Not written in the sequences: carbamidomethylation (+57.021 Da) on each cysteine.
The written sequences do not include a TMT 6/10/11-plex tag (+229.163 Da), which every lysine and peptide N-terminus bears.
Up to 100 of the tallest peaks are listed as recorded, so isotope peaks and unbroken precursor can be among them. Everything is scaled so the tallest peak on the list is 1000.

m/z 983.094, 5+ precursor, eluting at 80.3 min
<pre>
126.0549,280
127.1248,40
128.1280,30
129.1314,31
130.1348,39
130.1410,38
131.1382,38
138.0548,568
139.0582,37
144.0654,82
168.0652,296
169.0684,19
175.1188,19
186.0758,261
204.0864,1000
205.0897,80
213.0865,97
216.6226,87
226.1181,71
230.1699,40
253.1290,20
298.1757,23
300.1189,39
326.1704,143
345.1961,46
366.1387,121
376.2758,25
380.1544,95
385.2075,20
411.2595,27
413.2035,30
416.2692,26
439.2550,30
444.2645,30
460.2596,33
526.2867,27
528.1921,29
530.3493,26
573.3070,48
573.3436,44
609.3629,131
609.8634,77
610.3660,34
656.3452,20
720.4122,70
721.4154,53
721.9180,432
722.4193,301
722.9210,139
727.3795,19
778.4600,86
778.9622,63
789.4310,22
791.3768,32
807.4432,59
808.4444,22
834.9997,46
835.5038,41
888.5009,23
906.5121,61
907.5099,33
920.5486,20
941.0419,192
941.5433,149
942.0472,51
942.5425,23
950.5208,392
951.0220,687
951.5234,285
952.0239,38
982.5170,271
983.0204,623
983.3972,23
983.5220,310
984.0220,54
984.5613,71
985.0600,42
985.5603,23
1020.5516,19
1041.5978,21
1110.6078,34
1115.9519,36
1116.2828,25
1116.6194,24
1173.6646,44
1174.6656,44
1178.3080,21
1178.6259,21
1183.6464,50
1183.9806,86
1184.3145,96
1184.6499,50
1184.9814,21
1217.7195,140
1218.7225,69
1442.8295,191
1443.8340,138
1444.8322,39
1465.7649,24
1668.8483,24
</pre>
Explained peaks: 376.2758 (y1), 530.3493 (y3), 920.5486 (y6), 1217.7195 (y9), 609.3629 (y9²⁺), 1442.8295 (y11), 721.9180 (y11²⁺), 778.4600 (y12²⁺), 834.9997 (y13²⁺), 941.0419 (y15²⁺), 460.2596 (b2), 573.3436 (b3), 720.4122 (b4), 807.4432 (b5), 906.5121 (b6), 1020.5516 (b7), 1178.6259 (b9), 1465.7649 (b12), 416.2692 (y2-NH3), 789.4310 (b5-H2O), 888.5009 (b6-H2O), 138.0548 (ox HexNAc fragment), 144.0654 (ox HexNAc fragment), 168.0652 (ox HexNAc-2H2O), 186.0758 (ox HexNAc-H2O), 204.0864 (ox HexNAc), 366.1387 (ox HexHexNAc), 528.1921 (ox Hex2HexNAc), 1115.9519 (Y0³⁺), 1183.6464 (Y1³⁺), 213.0865 (int(PD)), 226.1181 (int(PQ)), 298.1757 (int(LSP)), 300.1189 (int(SPD)), 326.1704 (int(PDI)), 385.2075 (int(SLSP)), 413.2035 (int(LSPD)), 439.2550 (int(PDIL)), 230.1699 (tag ion), 127.1248 (tag reporter), 128.1280 (tag reporter), 129.1314 (tag reporter), 130.1348 (tag reporter), 130.1410 (tag reporter), 131.1382 (tag reporter), 139.0582 (ox HexNAc fragment 13C), 169.0684 (ox HexNAc-2H2O 13C), 205.0897 (ox HexNAc 13C), 609.8634 (y9²⁺ 13C), 610.3660 (y9²⁺ 13C2), 721.4154 (b4 13C), 722.4193 (y11²⁺ 13C), 722.9210 (y11²⁺ 13C2), 778.9622 (y12²⁺ 13C), 808.4444 (b5 13C), 835.5038 (y13²⁺ 13C), 907.5099 (b6 13C), 941.5433 (y15²⁺ 13C), 942.0472 (y15²⁺ 13C2), 942.5425 (y15²⁺ 13C3), 1116.2828 (Y0³⁺ 13C), 1116.6194 (Y0³⁺ 13C2), 1183.9806 (Y1³⁺ 13C), 1184.3145 (Y1³⁺ 13C2), 1184.6499 (Y1³⁺ 13C3), 1218.7225 (y9 13C), 1443.8340 (y11 13C), 1444.8322 (y11 13C2)
Sequence: TELFSVNGTSLSPDILPQPTVAYRPGK with an N-glycan of about 1566 Da, composition not settled
Assignment confidence: good
Competing matches: none in contention

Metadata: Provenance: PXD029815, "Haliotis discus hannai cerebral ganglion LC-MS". In terms of species, the sample is from Haliotis discus hannai. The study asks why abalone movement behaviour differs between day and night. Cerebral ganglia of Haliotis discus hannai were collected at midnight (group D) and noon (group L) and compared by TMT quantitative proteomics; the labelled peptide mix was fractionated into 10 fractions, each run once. Experimental condition: run type: fraction series; material: cerebral ganglion; time of day: 00:00 (group D) and 12:00 (group L) mixed in TMT set. Digested with trypsin. Mass spectrometer LTQ FT, fragmentation HCD.